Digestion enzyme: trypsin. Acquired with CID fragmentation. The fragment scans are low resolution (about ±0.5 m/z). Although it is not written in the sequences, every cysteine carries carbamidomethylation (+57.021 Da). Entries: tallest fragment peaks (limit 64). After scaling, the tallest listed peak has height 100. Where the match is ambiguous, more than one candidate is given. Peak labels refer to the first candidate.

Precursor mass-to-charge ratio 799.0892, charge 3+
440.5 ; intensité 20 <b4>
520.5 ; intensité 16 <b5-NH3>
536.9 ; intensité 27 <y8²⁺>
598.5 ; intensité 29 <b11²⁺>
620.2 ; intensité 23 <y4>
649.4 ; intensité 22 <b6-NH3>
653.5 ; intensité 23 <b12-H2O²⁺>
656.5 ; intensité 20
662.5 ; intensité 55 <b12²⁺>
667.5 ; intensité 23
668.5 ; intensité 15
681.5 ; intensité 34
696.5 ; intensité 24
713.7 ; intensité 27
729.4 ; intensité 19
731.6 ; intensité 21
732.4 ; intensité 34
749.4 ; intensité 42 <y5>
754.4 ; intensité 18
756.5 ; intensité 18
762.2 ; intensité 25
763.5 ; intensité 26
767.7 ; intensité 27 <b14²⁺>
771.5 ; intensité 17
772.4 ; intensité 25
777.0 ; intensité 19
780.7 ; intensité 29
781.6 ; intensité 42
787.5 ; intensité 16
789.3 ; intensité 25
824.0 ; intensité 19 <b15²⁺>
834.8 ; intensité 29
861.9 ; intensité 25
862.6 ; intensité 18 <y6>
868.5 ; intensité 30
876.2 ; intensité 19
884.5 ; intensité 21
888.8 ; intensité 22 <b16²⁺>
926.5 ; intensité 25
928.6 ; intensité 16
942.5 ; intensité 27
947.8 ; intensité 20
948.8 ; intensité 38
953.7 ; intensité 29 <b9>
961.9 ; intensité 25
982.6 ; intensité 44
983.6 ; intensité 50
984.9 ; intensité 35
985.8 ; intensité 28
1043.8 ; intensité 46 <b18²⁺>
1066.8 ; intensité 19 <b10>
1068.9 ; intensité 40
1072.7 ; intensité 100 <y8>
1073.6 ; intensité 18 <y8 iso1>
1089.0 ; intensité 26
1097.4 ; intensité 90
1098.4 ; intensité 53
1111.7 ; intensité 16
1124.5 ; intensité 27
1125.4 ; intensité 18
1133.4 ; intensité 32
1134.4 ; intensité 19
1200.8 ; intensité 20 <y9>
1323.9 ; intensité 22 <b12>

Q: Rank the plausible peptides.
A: RLGIPEGTELEQPIIEFYYK
P(correct): 0.99

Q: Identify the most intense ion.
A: The ion y8 accounts for m/z 1072.7: the last 8 residues (PIIEFYYK), charge 1+.

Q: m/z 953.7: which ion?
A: The signal at m/z 953.7 corresponds to b9, namely the first 9 residues (RLGIPEGTE), charge 1+.

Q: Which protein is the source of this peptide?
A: Phosphoribosylaminoimidazole-succinocarboxamide synthase (purC, P12046), residues 106 to 125.